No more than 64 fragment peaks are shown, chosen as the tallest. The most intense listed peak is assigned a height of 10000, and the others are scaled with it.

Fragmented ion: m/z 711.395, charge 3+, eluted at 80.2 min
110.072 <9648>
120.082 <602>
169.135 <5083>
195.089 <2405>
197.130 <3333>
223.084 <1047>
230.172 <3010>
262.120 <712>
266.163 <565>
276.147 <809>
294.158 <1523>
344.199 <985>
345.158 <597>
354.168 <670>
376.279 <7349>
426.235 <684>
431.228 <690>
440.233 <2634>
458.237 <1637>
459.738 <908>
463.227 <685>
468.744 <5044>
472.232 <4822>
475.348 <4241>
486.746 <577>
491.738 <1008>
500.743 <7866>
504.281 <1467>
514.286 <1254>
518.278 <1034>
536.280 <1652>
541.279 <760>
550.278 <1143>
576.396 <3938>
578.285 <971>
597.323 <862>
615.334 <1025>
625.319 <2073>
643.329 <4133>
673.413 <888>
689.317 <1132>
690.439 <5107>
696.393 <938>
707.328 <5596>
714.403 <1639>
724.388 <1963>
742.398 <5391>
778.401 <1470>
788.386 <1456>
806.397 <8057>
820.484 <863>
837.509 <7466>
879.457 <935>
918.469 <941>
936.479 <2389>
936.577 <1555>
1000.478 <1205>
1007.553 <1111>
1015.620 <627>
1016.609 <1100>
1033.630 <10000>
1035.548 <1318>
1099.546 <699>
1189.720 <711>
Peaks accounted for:
376.279: y1
475.348: y2
576.396: y3
690.439: y4
837.509: y5
936.577: y6
1033.630: y7
1189.720: y9
578.285: b3
707.328: b4
806.397: b5
472.232: b6^2
1000.478: b7
500.743: b7^2
1099.546: b8
550.278: b8^2
673.413: y4-NH3
820.484: y5-NH3
1015.620: y7-H2O
1016.609: y7-NH3
689.317: b4-H2O
788.386: b5-H2O
463.227: b6-H2O^2
491.738: b7-H2O^2
778.401: a5
169.135: int VP-CO
195.089: int HG
197.130: int VP
262.120: int FN
294.158: int VHG
344.199: int PVF
110.072: imm. H
120.082: imm. F
230.172: cleaved tag
Leading candidate: (+229.16)-M(+31.99)GQEVHGVPVFNTVK(+229.16), very likely
Modified residues: a TMT 6/10/11-plex tag on the N-terminus, dioxidation on M1 and a TMT 6/10/11-plex tag on K15 | Calculated monoisotopic mass: 2131.1502 Da | Precursor neutral mass: 2131.163 Da | Residues the ladder does not order: M1-Q3

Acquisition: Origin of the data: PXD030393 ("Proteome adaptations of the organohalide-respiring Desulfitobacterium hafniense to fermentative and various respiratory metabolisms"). The sample analysed here came from Desulfitobacterium hafniense DCB-2. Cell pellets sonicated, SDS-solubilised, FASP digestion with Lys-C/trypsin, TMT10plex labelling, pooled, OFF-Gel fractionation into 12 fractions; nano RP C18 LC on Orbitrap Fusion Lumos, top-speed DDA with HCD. Sample details: strain: DCB-2; material: cells; extract: OFF-Gel peptide fraction; fraction: 09. Protease for the digest: trypsin. The instrument in this experiment was Orbitrap Fusion Lumos; ions were fragmented by HCD.